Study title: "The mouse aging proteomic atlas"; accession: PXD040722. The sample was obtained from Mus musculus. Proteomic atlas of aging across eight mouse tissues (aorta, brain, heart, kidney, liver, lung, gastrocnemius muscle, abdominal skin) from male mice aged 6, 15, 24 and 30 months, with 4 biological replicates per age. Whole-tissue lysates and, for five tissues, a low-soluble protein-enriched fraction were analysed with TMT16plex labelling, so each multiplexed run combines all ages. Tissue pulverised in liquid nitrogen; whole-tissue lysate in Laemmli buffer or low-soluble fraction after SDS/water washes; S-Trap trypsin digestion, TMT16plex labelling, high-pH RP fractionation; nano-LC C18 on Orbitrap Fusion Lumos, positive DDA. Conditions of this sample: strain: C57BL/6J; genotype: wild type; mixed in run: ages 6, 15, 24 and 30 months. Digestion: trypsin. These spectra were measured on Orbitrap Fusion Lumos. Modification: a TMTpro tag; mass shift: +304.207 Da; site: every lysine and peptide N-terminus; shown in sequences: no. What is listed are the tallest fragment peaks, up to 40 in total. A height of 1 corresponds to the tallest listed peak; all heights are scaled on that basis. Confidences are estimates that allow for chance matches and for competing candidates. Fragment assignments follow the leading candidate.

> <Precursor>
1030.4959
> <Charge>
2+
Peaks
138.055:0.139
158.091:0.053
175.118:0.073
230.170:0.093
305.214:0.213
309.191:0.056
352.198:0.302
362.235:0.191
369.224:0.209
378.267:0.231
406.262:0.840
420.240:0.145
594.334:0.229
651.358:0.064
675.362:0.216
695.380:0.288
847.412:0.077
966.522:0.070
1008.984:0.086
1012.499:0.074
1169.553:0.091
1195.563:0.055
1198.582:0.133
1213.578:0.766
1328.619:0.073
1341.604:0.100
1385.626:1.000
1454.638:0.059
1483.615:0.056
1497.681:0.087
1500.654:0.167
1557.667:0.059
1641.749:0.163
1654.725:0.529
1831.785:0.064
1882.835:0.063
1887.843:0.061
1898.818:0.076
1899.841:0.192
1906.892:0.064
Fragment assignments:
y1 +R	175.118
y3 +PP	369.224
y5 +PQ	594.334
y6 +T	695.380
y9 +TSE	1012.499
y12 +GGS	1213.578
y14 +GD	1385.626
y15 +N[+0.9840]	1500.654
y16 +G	1557.667
y17 +P	1654.725
b1 +T	406.262
b4 +PGN[+0.9840]	675.362
b6 +GD	847.412
y1-NH3	158.091
y3-NH3	352.198
y12-H2O	1195.563
y15-NH3	1483.615
a1	378.267
intact tag	305.214
Possible identities:
1. TPGN[+0.9840]GDGGSTSETPQPPR	confident
Mods: deamidation on N4
Chemical formula: C78[13C]7H135N23[15N]2O34
Calculated mass: 2058.9779 Da
Mass error: -0.3 ppm
Bond coverage: 10 of 17
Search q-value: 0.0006
From protein: Mortality factor 4-like protein 1 (Morf4l1, P60762)
Protein's organism: Mus musculus
Order not shown by the fragments: G5-D6, G7-S9, T10-E12, P14-Q15